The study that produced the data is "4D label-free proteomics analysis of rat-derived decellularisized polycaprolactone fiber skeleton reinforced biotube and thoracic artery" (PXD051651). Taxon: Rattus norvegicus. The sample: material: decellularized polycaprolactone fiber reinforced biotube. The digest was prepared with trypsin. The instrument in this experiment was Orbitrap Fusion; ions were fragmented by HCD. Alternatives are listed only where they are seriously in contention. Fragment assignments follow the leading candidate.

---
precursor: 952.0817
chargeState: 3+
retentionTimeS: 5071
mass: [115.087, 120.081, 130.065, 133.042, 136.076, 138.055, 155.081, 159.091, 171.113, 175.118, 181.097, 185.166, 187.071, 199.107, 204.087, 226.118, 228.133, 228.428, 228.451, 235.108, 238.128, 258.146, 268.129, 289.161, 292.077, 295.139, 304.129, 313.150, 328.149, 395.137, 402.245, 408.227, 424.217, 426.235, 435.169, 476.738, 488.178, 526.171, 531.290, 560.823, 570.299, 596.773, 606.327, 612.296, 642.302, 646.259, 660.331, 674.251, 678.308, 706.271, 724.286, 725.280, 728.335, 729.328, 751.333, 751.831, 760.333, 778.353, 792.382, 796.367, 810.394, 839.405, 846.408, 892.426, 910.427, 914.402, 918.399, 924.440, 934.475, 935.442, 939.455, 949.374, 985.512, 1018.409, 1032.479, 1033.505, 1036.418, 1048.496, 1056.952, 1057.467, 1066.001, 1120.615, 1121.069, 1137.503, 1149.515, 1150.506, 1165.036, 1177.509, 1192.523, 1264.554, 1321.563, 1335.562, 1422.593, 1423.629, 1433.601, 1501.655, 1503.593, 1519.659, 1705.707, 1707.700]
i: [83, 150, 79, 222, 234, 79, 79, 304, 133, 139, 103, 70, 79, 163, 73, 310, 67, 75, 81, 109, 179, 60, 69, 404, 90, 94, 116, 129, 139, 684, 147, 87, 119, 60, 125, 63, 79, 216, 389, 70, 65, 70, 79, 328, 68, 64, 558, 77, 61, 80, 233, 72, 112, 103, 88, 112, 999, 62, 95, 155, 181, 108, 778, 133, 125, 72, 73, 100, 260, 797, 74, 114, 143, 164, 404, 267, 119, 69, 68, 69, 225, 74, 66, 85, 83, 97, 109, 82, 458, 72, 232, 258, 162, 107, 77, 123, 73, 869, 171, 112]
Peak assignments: 175.118: y1 | 289.161: y2 | 402.245: y3 | 531.290: y4 | 660.331: y5 | 846.408: y6 | 1032.479: y7 | 1192.523: y8 | 596.773: y8^2 | 1321.563: y9 | 1422.593: y10 | 1519.659: y11 | 760.333: y11^2 | 1705.707: y13 | 1066.001: y17^2 | 1165.036: y19^2 | 235.108: b2 | 395.137: b3 | 526.171: b4 | 724.286: b6 | 949.374: b8 | 1036.418: b9 | 1149.515: b10 | 1335.562: b12 | 1501.655: y11-18 | 751.333: y11-18^2 | 751.831: y11-17^2 | 1057.467: y17-17^2 | 706.271: b6-18 | 1018.409: b9-18 | 171.113: internal LG | 181.097: internal PT-18 | 187.071: internal GE | 199.107: internal PT | 226.118: internal PQ | 228.133: internal IN | 258.146: internal SLG | 292.077: internal C[Carbamidomethyl]M | 295.139: internal PQS-18 | 313.150: internal PQS | 328.149: internal EPT | 424.217: internal PTPQ | 426.235: internal PQSL | 488.178: internal PTEC[Carbamidomethyl] | 612.296: internal PQSLGE | 133.042: Imm-C(cam) | 136.076: Imm-Y | 159.091: Imm-W
Assignment: YAC[Carbamidomethyl]MPTPQSLGEPTEC[Carbamidomethyl]WWEEINR
Match probability: 99%
Mods: carbamidomethylation on C3 and carbamidomethylation on C16
Formula: C124H180N32O40S3
Precursor mass error: +1.3 ppm
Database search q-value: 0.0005
Taxon: Rattus norvegicus
Neutral mass: 2853.223 Da
Order not shown by the fragments: Y1-A2, P5-T6, P7-Q8, G11-E12